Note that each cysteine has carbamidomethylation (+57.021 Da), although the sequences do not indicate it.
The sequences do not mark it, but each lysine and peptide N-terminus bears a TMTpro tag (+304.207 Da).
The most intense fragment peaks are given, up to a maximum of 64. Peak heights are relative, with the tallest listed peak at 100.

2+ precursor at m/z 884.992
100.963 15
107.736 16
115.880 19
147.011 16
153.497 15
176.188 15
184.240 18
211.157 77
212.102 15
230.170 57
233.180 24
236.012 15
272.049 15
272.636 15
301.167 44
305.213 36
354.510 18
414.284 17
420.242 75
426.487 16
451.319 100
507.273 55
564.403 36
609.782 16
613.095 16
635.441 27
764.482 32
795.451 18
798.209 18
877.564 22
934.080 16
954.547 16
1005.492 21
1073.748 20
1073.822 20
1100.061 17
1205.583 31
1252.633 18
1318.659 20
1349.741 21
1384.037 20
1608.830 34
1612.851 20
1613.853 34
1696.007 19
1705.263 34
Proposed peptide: DSPCQLEALK
Estimated confidence: 99%
Runners-up: nothing close
Modified residues: only the fixed ones
Explained intensity: 38%
From protein: Ribonuclease inhibitor (RNH1, P13489)
Position in protein: 196-205
Observed mass: 1767.969 Da
Annotation:
mz,ion
451.319,y1
564.403,y2
635.441,y3
764.482,y4
877.564,y5
1349.741,y9
420.242,b1
507.273,b2
1005.492,b6
1205.583,b8
1318.659,b9
305.213,intact tag

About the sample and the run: Source organism: Homo sapiens. Sample details: run type: fraction series; extract: whole proteome (no phospho-enrichment); tmt channels: vehicle (DMSO) or ALK inhibitor (AL1), monoculture or coculture with fibroblasts, 4 replicates each; fraction: 11. The digestion used trypsin. The fragmentation method was HCD, and the measurements were made on Q Exactive.